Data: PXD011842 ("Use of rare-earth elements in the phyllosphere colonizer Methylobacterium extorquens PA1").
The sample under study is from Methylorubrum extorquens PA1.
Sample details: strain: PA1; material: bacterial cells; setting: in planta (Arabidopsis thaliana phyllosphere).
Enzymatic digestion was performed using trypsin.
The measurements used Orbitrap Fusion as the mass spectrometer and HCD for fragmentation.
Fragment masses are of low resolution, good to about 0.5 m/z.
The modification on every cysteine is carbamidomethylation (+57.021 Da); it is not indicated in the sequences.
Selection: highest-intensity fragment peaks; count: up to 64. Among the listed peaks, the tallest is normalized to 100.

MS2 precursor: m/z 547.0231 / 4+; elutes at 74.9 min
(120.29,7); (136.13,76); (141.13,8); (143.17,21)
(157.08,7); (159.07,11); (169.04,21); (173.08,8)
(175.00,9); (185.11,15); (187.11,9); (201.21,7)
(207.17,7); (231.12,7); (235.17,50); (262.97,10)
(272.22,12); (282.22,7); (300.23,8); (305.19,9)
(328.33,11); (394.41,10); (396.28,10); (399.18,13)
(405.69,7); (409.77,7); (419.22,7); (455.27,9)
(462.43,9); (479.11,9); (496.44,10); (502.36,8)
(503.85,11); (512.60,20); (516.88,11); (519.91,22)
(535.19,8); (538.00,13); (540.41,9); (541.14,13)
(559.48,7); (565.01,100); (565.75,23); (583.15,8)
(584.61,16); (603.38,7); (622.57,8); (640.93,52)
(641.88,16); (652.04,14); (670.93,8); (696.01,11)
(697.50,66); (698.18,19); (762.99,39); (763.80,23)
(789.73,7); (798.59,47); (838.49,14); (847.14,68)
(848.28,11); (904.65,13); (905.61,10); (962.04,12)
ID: VYDDPAMLLEHLDEVGGRR, probability 99%
Elemental formula: C94H149N27O31S
Calculated mass: 2184.0634 Da
Precursor error: -0.0 ppm
Explained intensity: 53%
Measured neutral mass: 2184.063 Da
Peak annotations: 136.13 is imm. Y, 157.08 is y1-18, 175.00 is y1, 235.17 is a2, 262.97 is b2, 519.91 is y9^2, 565.01 is y15^3, 584.61 is y10^2, 603.38 is y16^3, 640.93 is y11^2, 697.50 is y12^2, 762.99 is y13^2, 798.59 is y14^2, 847.14 is y15^2, 904.65 is y16^2, 962.04 is y17^2